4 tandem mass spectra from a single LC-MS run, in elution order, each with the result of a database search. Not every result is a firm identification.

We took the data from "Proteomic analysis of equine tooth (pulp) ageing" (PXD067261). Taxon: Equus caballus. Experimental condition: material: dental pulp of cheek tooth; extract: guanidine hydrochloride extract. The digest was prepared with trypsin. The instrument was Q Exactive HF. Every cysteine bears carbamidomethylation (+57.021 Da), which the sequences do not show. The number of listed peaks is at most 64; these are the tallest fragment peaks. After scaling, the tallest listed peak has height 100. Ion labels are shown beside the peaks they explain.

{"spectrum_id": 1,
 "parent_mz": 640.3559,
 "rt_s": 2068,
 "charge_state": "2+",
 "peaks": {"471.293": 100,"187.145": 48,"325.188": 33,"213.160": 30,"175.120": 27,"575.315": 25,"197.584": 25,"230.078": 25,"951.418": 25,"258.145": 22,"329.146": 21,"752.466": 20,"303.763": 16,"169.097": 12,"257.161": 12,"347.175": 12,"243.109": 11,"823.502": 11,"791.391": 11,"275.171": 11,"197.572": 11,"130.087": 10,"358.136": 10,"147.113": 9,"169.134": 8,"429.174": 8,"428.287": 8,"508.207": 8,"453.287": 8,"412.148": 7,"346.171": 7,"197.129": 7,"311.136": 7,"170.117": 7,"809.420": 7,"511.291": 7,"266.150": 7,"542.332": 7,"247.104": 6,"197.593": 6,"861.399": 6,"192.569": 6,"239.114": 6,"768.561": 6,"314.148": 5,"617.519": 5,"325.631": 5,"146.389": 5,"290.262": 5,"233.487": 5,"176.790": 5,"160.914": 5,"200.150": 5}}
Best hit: no peptide assigned

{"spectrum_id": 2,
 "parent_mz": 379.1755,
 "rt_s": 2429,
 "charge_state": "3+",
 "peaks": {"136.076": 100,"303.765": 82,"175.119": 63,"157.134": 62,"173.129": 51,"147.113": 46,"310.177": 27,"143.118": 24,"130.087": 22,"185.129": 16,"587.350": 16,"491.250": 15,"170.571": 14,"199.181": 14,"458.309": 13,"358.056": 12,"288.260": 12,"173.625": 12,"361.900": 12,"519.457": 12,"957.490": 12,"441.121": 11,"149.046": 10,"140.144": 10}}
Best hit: no confident match

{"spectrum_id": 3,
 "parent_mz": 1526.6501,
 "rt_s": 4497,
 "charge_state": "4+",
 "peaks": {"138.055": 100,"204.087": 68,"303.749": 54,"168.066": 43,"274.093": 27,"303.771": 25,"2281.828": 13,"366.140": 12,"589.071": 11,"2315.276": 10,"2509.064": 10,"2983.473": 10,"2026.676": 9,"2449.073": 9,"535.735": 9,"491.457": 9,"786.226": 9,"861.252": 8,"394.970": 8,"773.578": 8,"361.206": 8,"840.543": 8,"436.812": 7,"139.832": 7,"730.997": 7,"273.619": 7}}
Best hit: unidentified

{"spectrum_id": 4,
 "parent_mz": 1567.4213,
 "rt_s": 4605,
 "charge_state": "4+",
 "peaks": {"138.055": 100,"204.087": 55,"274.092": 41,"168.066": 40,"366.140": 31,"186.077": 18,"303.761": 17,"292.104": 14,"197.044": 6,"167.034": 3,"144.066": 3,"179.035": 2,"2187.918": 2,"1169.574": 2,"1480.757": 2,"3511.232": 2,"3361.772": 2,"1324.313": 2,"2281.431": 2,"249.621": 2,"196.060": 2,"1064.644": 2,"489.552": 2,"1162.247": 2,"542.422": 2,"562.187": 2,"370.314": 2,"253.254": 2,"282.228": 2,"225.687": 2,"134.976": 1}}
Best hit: no confident match